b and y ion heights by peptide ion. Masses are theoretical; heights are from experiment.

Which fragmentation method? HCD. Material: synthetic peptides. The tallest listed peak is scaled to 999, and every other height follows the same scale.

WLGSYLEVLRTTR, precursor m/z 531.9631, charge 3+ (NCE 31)
175.119 20 y(1)
300.171 40 b(2)
373.238 20 y(6)(2+)
494.301 40 y(8)(2+)
575.833 40 y(9)(2+)
619.349 120 y(10)(2+)
647.859 999 y(11)(2+)
704.401 320 y(12)(2+)

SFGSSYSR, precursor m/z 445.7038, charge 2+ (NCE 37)
175.119 509 y(1)
235.108 140 b(2)
262.151 130 y(2)
292.129 30 b(3)
425.214 60 y(3)
512.246 100 y(4)
599.278 140 y(5)
656.300 999 y(6)

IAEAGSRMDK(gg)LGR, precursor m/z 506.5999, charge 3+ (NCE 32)
175.119 50 y(1)
185.128 140 b(2)
232.140 20 y(2)
314.171 20 b(3)
345.224 20 y(3)
538.785 20 y(8)(2+)
567.296 140 y(9)(2+)
587.362 80 y(4)
602.814 410 y(10)(2+)
667.336 899 y(11)(2+)
702.389 20 y(5)
702.854 999 y(12)(2+)
833.430 20 y(6)

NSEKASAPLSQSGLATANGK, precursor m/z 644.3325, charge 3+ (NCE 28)
147.113 64 y(1)
202.082 170 b(2)
204.134 170 y(2)
318.177 106 y(3)
331.125 64 b(3)
344.667 64 b(7)(2+)
389.214 128 y(4)
393.193 765 b(8)(2+)
449.735 213 b(9)(2+)
459.220 21 b(4)
490.262 255 y(5)
493.251 255 b(10)(2+)
530.257 85 b(5)
557.280 85 b(11)(2+)
561.299 446 y(6)
600.796 234 b(12)(2+)
617.289 149 b(6)
622.336 106 y(13)(2+)
629.307 85 b(13)(2+)
674.383 170 y(7)
688.326 999 b(7)
731.405 617 y(8)
818.437 638 y(9)
898.463 489 b(9)
946.495 106 y(10)
985.495 213 b(10)
1033.527 149 y(11)
1113.553 42 b(11)
1257.607 21 b(13)

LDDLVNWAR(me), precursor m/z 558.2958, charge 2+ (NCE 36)
189.135 280 y(1)
229.118 410 b(2)
260.172 130 y(2)
344.145 999 b(3)
446.251 180 y(3)
457.229 40 b(4)
560.294 899 y(4)
659.362 889 y(5)
670.341 30 b(6)
772.446 330 y(6)
887.473 599 y(7)
1002.500 450 y(8)

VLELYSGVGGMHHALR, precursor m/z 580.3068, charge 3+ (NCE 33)
175.119 200 y(1)
213.160 719 b(2)
288.203 110 y(2)
317.183 40 y(5)(2+)
342.202 350 b(3)
359.240 170 y(3)
382.703 20 y(6)(2+)
411.214 70 y(7)(2+)
439.724 320 y(8)(2+)
455.286 50 b(4)
489.259 170 y(9)(2+)
496.299 270 y(4)
517.769 470 y(10)(2+)
561.285 919 y(11)(2+)
633.358 240 y(5)
642.817 999 y(12)(2+)
690.840 20 b(13)(2+)
699.359 450 y(13)(2+)
763.880 579 y(14)(2+)
820.422 120 y(15)(2+)
821.420 180 y(7)
878.441 669 y(8)
975.515 20 b(10)
977.510 100 y(9)
1034.531 230 y(10)
1121.563 330 y(11)
1284.627 100 y(12)

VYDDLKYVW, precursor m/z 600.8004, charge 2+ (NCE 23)
205.097 809 y(1)
263.139 450 b(2)
304.166 110 y(2)
378.166 100 b(3)
449.221 20 b(7)(2+)
467.229 20 y(3)
493.193 60 b(4)
498.755 40 b(8)(2+)
551.266 100 y(8)(2+)
595.324 120 y(4)
606.277 80 b(5)
708.408 90 y(5)
734.372 220 b(6)
823.435 140 y(6)
897.435 270 b(7)
938.462 999 y(7)
996.504 859 b(8)
1101.525 230 y(8)

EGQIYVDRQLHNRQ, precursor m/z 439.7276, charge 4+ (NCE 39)
147.076 90 y(1)
187.071 20 b(2)
277.643 140 y(4)(2+)
303.178 100 y(2)
315.130 20 b(3)
317.846 70 y(7)(3+)
334.185 30 y(5)(2+)
356.188 40 y(8)(3+)
389.211 140 y(9)(3+)
417.220 629 y(3)
443.565 140 y(10)(3+)
476.265 539 y(7)(2+)
481.260 30 y(11)(3+)
533.779 619 y(8)(2+)
554.279 480 y(4)
583.313 999 y(9)(2+)
601.812 40 b(10)(2+)
664.845 649 y(10)(2+)
667.363 140 y(5)
670.341 20 b(11)(2+)
721.387 60 y(11)(2+)
795.422 100 y(6)

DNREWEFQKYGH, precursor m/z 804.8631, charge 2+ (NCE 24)
156.077 353 y(1)
213.098 235 y(2)
376.162 294 y(3)
504.257 118 y(4)
632.315 59 y(5)
698.818 118 b(10)(2+)
727.328 176 b(11)(2+)
747.350 999 y(11)(2+)
779.383 59 y(6)
830.343 118 b(6)
977.411 59 b(7)
1105.470 118 b(8)
1233.565 176 b(9)

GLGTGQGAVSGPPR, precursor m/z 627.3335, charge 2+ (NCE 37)
171.113 310 b(2)
175.119 80 y(1)
228.134 170 b(3)
272.172 60 y(2)
329.182 70 b(4)
369.224 210 y(3)
386.203 20 b(5)
426.246 380 y(4)
513.278 829 y(5)
612.346 470 y(6)
683.383 240 y(7)
740.405 999 y(8)
868.464 210 y(9)
925.485 490 y(10)
1026.533 60 y(11)
1083.554 210 y(12)

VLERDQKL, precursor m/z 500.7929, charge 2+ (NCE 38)
132.102 210 y(1)
213.160 230 b(2)
260.197 210 y(2)
394.717 80 y(6)(2+)
451.259 130 y(7)(2+)
498.303 90 b(4)
613.330 999 b(5)
659.383 160 y(5)
741.389 460 b(6)
788.426 879 y(6)
869.484 220 b(7)
901.510 749 y(7)

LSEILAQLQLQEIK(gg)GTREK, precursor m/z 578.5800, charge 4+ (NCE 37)
147.113 270 y(1)
201.123 290 b(2)
276.155 30 y(2)
295.666 30 y(5)(2+)
330.166 759 b(3)
416.735 150 y(6)(2+)
432.257 170 y(3)
443.250 599 b(4)
473.277 140 y(7)(2+)
533.304 120 y(4)
537.799 130 y(8)(2+)
556.334 260 b(5)
590.326 999 y(5)
601.828 220 y(9)(2+)
627.371 140 b(6)
658.370 579 y(10)(2+)
722.399 290 y(11)(2+)
755.430 130 b(7)
778.941 400 y(12)(2+)
832.464 859 y(6)
842.971 80 y(13)(2+)
878.489 160 y(14)(2+)
935.031 80 y(15)(2+)
945.548 599 y(7)
1074.590 619 y(8)
1202.649 430 y(9)
1315.733 280 y(10)
1443.791 90 y(11)
1556.875 50 y(12)

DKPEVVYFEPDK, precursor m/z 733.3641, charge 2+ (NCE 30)
147.113 80 y(1)
244.129 260 b(2)
262.140 50 y(2)
341.182 50 b(3)
359.193 509 y(3)
470.225 90 b(4)
488.235 100 y(4)
569.293 50 b(5)
602.798 40 b(10)(2+)
611.803 679 y(10)(2+)
635.304 160 y(5)
668.361 40 b(6)
675.851 130 y(11)(2+)
798.367 340 y(6)
831.425 20 b(7)
897.435 320 y(7)
996.504 280 y(8)
1107.536 70 b(9)
1125.546 140 y(9)
1222.599 999 y(10)

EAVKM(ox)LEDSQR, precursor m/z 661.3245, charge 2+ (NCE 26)
201.087 500 b(2)
390.210 749 y(3)
505.237 250 y(4)
511.750 999 y(8)(2+)
561.285 749 y(9)(2+)
596.803 250 y(10)(2+)
634.279 500 y(5)
747.363 749 y(6)
894.399 999 y(7)
932.439 250 b(8)
1022.494 500 y(8)